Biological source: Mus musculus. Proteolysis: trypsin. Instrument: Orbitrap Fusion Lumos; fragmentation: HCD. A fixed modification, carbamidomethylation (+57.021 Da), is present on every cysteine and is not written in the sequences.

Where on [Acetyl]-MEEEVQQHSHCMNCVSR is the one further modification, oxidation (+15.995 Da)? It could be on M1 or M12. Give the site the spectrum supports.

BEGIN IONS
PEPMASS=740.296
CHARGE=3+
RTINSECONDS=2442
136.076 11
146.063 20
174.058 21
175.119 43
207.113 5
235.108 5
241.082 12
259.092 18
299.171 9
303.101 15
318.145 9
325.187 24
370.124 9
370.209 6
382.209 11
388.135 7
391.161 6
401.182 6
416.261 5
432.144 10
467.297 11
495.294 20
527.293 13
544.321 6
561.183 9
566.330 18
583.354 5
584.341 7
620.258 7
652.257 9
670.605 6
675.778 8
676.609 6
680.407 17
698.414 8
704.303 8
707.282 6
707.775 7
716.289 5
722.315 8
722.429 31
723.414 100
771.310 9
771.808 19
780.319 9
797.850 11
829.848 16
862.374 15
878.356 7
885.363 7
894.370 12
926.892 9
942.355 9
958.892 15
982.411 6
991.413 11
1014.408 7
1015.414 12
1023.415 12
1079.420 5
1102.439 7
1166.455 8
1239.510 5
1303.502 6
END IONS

The evidence from b1 at 174.058, y13^2+ at 829.848 and y15^2+ at 958.892 fits M12 and not M1. The modification resides on M12; written in full, [Acetyl]-MEEEVQQHSHCM[Oxidation]NCVSR.

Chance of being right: 99%
Peak identities:
146.063 a1
174.058 b1
175.119 y1
303.101 b2
370.124 EEE-18 internal
388.135 EEE internal
432.144 b3
561.183 b4
620.258 y10-64^2+
652.257 y10^2+
707.282 y11-18^2+
707.775 y11-17^2+
716.289 y11^2+
771.310 y12-18^2+
771.808 y12-17^2+
780.319 y12^2+
797.850 y13-64^2+
829.848 y13^2+
862.374 y14-64^2+
878.356 y7-64
885.363 y14-18^2+
894.370 y14^2+
926.892 y15-64^2+
942.355 y7
958.892 y15^2+
991.413 y16-64^2+
1014.408 y16-18^2+
1015.414 y8-64
1023.415 y16^2+
1079.420 y8
1166.455 y9
1239.510 y10-64
1303.502 y10